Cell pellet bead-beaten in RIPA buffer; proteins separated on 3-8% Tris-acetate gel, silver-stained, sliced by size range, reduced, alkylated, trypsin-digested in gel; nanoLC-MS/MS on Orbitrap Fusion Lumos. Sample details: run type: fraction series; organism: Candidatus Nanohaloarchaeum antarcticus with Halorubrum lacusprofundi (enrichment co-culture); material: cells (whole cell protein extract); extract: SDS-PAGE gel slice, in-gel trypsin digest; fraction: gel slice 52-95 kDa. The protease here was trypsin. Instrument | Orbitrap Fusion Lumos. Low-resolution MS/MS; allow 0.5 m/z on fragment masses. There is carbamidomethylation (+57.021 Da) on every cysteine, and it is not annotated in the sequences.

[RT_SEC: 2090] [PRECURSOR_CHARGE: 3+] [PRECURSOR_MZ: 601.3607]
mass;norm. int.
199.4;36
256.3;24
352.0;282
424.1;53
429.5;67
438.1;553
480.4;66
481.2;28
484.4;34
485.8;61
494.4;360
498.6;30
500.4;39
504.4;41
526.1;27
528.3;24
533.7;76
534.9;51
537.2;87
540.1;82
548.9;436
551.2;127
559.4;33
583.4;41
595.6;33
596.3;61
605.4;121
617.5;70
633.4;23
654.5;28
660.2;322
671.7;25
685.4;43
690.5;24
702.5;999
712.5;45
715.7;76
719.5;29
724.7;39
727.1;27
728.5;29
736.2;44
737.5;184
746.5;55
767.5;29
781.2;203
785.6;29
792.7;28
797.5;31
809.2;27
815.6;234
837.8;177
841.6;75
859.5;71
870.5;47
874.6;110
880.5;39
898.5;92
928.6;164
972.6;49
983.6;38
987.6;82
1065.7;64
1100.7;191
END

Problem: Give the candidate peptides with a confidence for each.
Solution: KLLEPGVHLIPPFVSR (prob. 99%)

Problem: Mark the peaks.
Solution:
- 352.0: y6 2+
- 438.1: b8 2+
- 484.4: b4
- 494.4: b9 2+
- 551.2: b10 2+
- 605.4: y5
- 660.2: y12 2+
- 685.4: y6-NH3
- 702.5: y6
- 719.5: b7-H2O
- 737.5: b7
- 781.2: y14 2+
- 797.5: y7-H2O
- 815.6: y7
- 837.8: y15 2+
- 874.6: b8
- 928.6: y8
- 987.6: b9
- 1065.7: y9
- 1100.7: b10